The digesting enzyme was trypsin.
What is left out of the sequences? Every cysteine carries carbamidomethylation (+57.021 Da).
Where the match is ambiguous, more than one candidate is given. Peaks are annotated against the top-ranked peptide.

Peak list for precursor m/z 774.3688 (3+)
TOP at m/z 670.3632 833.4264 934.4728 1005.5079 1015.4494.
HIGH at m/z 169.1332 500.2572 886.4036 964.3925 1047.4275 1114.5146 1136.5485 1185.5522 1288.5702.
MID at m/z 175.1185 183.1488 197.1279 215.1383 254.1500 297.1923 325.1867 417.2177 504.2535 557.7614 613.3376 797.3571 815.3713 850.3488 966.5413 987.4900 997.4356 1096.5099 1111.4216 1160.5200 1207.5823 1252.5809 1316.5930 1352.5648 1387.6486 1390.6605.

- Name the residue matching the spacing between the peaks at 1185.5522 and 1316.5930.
  Observed 131.0408, residue mass 131.0405, matched to methionine (M).

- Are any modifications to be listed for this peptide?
  The answer is no.

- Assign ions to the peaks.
  m/z 175.1185: y1 +R
m/z 500.2572: y4 +SHT
m/z 613.3376: y5 +L
m/z 670.3632: y6 +G
m/z 833.4264: y7 +Y
m/z 417.2177: y7^2+
m/z 934.4728: y8 +T
m/z 1005.5079: y9 +A
m/z 1136.5485: y10 +M
m/z 1207.5823: y11 +A
m/z 815.3713: b7
m/z 886.4036: b8 +A
m/z 1015.4494: b9 +E
m/z 1114.5146: b10 +V
m/z 557.7614: b10^2+
m/z 1185.5522: b11 +A
m/z 1316.5930: b12 +M
m/z 987.4900: y9-18
m/z 797.3571: b7-18
m/z 997.4356: b9-18

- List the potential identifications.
  ESYANHLAEVAMATYGLSHTR [0.99]